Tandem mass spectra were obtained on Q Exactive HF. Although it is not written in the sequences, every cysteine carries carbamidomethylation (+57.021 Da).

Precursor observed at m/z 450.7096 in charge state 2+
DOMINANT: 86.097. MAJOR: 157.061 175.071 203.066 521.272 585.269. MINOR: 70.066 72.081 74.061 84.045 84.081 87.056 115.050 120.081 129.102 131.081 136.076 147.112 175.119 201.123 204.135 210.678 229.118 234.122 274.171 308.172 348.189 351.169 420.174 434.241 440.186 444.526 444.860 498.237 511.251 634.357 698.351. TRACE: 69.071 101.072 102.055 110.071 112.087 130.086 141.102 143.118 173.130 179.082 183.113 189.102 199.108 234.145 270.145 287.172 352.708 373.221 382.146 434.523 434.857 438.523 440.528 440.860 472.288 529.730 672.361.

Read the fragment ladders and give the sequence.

With m/z 450.7096 and charge 2+, the precursor has a neutral mass of 899.405 Da.

The y series is read from the C-terminus and starts from water plus a proton (19.018):
y1 147.112: +128.094 = K
y2 204.135: +57.023 = G
y3 351.169: +147.034 = M(+15.99)
y4 498.237: +147.068 = F
y5 585.269: +87.032 = S
y6 698.351: +113.082 = L/I
Going from the last y ion to the whole peptide (MH+): 202.06 = a gap that may be A + M, or D + S (this step gives no order)

What the steps support is {202.06}LSFM[+15.9949]GK; they leave the rest open. Leu and Ile weigh the same, so both are written L.

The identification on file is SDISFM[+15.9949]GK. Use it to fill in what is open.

202.06 = SD (calculated 202.059)
Its calculated mass is 899.406 Da, and the precursor gives 899.405.

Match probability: 0.99
Assignments:
m/z 86.10: imm(L/I)
m/z 585.27: y5
m/z 521.27: y5-CH4SO
m/z 203.07: b2
m/z 175.07: a2
m/z 129.10: y1-H2O
m/z 120.08: imm(F)
m/z 84.08: imm(K-NH3)
m/z 498.24: y4
m/z 201.12: internal-IS
m/z 634.36: y6-CH4SO
m/z 204.14: y2
m/z 351.17: y3
m/z 147.11: y1
m/z 434.24: y4-CH4SO
m/z 229.12: internal-DI
m/z 698.35: y6
m/z 348.19: internal-ISF
m/z 287.17: y3-CH4SO
m/z 130.09: y1-NH3
m/z 183.11: internal-IS-H2O
m/z 382.15: internal-SFM[+15.9949]
m/z 173.13: internal-IS-CO